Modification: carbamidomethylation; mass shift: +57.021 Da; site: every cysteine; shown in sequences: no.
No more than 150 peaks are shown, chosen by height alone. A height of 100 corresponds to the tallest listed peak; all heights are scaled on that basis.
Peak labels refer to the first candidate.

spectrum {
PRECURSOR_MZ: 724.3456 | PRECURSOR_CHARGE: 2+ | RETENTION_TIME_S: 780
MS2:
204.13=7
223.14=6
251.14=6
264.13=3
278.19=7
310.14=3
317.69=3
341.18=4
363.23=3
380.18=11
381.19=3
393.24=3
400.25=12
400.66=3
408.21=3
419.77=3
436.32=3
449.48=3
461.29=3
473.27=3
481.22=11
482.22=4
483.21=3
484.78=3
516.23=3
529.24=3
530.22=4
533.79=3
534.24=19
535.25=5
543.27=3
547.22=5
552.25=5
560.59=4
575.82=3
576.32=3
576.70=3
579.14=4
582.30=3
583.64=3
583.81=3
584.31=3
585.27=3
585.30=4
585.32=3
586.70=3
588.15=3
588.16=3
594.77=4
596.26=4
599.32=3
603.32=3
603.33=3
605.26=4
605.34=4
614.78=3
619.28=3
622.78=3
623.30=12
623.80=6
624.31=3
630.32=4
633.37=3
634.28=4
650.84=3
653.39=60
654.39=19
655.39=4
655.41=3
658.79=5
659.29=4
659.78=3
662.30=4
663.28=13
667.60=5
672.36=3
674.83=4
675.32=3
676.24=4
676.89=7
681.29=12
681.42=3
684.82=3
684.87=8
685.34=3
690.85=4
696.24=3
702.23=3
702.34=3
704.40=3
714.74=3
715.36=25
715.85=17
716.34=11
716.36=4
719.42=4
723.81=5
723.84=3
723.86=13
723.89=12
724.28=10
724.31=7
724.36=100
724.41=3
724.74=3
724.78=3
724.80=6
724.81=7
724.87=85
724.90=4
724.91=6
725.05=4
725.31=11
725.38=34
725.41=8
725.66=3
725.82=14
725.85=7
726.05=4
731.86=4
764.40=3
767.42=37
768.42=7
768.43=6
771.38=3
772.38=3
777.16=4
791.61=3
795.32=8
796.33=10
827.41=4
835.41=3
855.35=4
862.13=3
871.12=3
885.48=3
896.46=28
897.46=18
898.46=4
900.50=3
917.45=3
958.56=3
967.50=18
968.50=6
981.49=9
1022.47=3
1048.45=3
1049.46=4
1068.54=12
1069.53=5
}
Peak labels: 653.39 y6; 767.42 y7; 896.46 y8; 715.36 precursor-H2O(2+); 654.39 y6 M+1; 534.24 b5-H2O; 967.50 y9; 897.46 y8 M+1; 663.28 b6-H2O; 400.25 y4; 1068.54 y10; 681.29 b6; 380.18 b3; 481.22 b4; 795.32 b7; 768.42 y7 M+1; 204.13 y2; 223.14 a2; 251.14 b2; 968.50 y9 M+1; 535.25 b5-H2O M+1; 1069.53 y10 M+1; 552.25 b5; 482.22 b4 M+1; 1048.45 b9; 381.19 b3 M+1
Peptide call: SYETAENPRPVGQ [0.99]
Chemical formula: C61H94N18O23
Monoisotopic mass: 1446.6739 Da
Share of listed intensity explained: 33%
Backbone bonds with an ion: 8 of 12
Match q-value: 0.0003
Neutral mass: 1446.677 Da
Peptide ends: one end was not made by the enzyme
Residues the ladder does not order: S1-Y2, P8-R9, P10-V11, G12-Q13

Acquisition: Species sampled: Homo sapiens. The enzyme used for digestion was chymotrypsin. Acquired on timsTOF Pro 2. Fragments were measured at unit resolution, so match them within 0.5 m/z.